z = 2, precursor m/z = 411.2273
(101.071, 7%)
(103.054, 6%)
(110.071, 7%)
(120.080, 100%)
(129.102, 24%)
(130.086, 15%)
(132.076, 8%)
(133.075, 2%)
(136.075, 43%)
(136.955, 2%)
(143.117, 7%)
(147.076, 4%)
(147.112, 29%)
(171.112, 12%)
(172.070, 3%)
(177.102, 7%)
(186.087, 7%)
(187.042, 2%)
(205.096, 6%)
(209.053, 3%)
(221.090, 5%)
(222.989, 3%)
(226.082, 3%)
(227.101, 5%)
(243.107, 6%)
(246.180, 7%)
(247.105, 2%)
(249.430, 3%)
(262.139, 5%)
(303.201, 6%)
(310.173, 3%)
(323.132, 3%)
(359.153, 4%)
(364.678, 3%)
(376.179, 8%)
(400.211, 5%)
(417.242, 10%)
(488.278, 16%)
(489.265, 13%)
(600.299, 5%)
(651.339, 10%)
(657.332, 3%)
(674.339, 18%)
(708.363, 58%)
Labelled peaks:
147.112	y1 +K
246.180	y2 +V
303.201	y3 +G
417.242	y4 +N
488.278	y5 +A
651.339	y6 +Y
708.363	y7 +G
171.112	b2 +IG
129.102	y1-H2O
130.086	y1-NH3
657.332	b7-H2O
143.117	a2
172.070	internal-NG
186.087	internal-AN
221.090	internal-GY
243.107	internal-ANG
136.075	Imm-Y
ID: IGYANGVK
Match probability: 90%
PTMs: none; Calculated monoisotopic mass: 820.4443 Da; Matched intensity: 52%; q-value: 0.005; Observed mass: 820.440 Da; Order not shown by the fragments: none

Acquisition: The biological source of the sample is Saccharomycopsis capsularis. Sample details: strain: NRRL Y-17639; genotype: wild type; material: cells; medium: YPD agar; time: vegetative growth, 3 days. The protein sample was treated with trypsin for digestion. Source instrument: Q Exactive. Multiply charged fragments may be listed at their singly charged m/z, since the data were charge-deconvoluted.